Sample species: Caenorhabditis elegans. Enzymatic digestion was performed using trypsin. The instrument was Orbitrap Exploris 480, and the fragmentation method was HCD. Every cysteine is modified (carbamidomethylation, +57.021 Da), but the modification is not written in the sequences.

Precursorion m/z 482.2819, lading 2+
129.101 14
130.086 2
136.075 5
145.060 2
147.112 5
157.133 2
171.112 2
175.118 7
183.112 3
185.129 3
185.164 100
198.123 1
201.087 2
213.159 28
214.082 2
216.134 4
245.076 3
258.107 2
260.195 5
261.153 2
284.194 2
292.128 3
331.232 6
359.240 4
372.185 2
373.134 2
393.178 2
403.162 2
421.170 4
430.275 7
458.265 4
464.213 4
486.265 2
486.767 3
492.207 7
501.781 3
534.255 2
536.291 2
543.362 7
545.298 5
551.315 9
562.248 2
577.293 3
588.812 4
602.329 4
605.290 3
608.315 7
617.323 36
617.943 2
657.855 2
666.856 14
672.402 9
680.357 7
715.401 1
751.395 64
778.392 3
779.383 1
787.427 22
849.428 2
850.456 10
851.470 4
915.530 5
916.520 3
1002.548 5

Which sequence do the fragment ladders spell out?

Given a precursor m/z of 482.2819 and a charge of 2+, the neutral mass equals 962.549 Da.

y series (read from the C-terminus; start 19.018, water plus a proton):
y1 147.112: +128.094 = K
y2 260.195: +113.083 = L/I
y3 331.232: +71.037 = A
y5 551.315: +220.083 = a gap consistent with G + Y
y6 680.357: +129.042 = E
y7 751.395: +71.038 = A
y8 850.456: +99.061 = V
Remainder from the last y ion to MH+: 113.10 = L/I

b ions, from the N-terminus, starting at a proton (1.007):
b2 213.159: +212.152 = a gap consistent with L/I + V
b3 284.194: +71.035 = A

What the steps support is LVAE{220.083}ALK; they leave the rest open. I and L are not distinguished.

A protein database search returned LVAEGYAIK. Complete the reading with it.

220.083 = GY (calculated 220.085)
Its calculated mass is 962.544 Da, and the precursor gives 962.549.

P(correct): 0.90
Matched peaks: 129.101 (y1-H2O), 130.086 (y1-NH3), 136.075 (imm Y), 147.112 (y1), 171.112 (internal VA), 185.164 (a2), 201.087 (internal AE), 213.159 (b2), 258.107 (internal AEG), 260.195 (y2), 284.194 (b3), 292.128 (internal GYA), 331.232 (y3), 421.170 (internal AEGY), 551.315 (y5), 680.357 (y6), 751.395 (y7), 850.456 (y8)